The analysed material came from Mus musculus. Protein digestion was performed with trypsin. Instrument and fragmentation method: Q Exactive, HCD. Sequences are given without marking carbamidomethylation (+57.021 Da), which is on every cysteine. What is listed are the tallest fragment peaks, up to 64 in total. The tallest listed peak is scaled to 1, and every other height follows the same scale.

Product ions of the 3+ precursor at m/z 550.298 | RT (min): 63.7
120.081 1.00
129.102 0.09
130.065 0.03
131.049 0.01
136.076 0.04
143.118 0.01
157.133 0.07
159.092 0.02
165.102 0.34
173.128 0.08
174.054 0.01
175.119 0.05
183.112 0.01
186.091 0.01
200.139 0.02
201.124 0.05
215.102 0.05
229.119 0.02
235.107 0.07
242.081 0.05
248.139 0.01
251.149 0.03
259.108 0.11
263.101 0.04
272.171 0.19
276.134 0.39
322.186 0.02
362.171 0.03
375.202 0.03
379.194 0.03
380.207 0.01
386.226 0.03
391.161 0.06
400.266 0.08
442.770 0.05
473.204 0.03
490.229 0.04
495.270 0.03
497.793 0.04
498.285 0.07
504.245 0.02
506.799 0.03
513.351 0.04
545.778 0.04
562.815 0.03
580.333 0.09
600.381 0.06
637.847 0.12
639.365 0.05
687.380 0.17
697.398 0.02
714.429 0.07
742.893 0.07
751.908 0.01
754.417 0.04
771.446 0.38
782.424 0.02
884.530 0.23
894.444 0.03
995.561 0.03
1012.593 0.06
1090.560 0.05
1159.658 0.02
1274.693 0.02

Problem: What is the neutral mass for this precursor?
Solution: Neutral mass = 3 × (m/z − 1.00728) = 1647.872 Da.

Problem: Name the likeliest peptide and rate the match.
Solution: FQVDFQLGNSLKPR
Estimated confidence: 99%

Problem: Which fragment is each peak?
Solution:
120.081,immonium F
276.134,b2
771.446,y7
884.530,y8
272.171,y2
687.380,y12++
637.847,y11++
259.108,b2-NH3
580.333,y10++
400.266,y3
173.128,int. SL-CO
742.893,y13-NH3++
235.107,int. DF-CO
498.285,y9-NH3++
714.429,y6
600.381,y5
1012.593,y9
391.161,int. DFQ
175.119,y1
442.770,y8++
215.102,int. VD
201.124,int. SL
263.101,int. DF
490.229,b4
754.417,y7-NH3
497.793,y9-H2O++
513.351,y4
506.799,y9++
386.226,y7++
375.202,b3
995.561,y9-NH3
362.171,int. VDF
473.204,b4-NH3
504.245,int. DFQL
697.398,y6-NH3
1159.658,y10
1274.693,y11
183.112,int. SL-H2O
248.139,a2